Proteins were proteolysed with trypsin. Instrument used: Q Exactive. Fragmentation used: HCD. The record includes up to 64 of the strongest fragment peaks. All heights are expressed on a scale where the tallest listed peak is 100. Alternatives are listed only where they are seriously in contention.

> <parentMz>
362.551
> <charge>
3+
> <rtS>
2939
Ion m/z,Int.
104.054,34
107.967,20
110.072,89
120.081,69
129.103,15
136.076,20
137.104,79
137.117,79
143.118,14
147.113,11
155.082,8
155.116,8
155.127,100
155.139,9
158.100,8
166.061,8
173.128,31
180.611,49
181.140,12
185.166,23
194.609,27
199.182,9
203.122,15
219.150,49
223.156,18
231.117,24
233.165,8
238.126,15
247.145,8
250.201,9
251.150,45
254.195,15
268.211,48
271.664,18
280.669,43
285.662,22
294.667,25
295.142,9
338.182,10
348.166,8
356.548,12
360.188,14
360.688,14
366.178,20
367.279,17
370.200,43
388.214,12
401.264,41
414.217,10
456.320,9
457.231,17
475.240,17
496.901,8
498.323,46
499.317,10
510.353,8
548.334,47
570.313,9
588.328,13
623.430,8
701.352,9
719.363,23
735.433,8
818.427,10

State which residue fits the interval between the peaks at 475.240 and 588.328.
The peaks are 113.088 apart, matching leucine or isoleucine (L/I) with residue mass 113.084.

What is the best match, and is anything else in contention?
{"HLHSIMVLK[Label:13C(6)15N(2)]": "99%"}

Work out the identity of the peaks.
immonium M	104.054
immonium H	110.072
y1-H2O	137.117
y1	155.127
b3 2+	194.609
int(MV-CO)	203.122
a2	223.156
int(MV)	231.117
b4 2+	238.126
y2-H2O	250.201
b2	251.150
y2	268.211
b5-H2O 2+	285.662
b5 2+	294.667
int(LHS)	338.182
precursor-H2O 3+	356.548
b6 2+	360.188
y3	367.279
b3-H2O	370.200
b3	388.214
b4-H2O	457.231
b4	475.240
y4	498.323
b5-H2O	570.313
b5	588.328
b6-H2O	701.352
b6	719.363
b7	818.427

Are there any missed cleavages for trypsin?
Count: 0.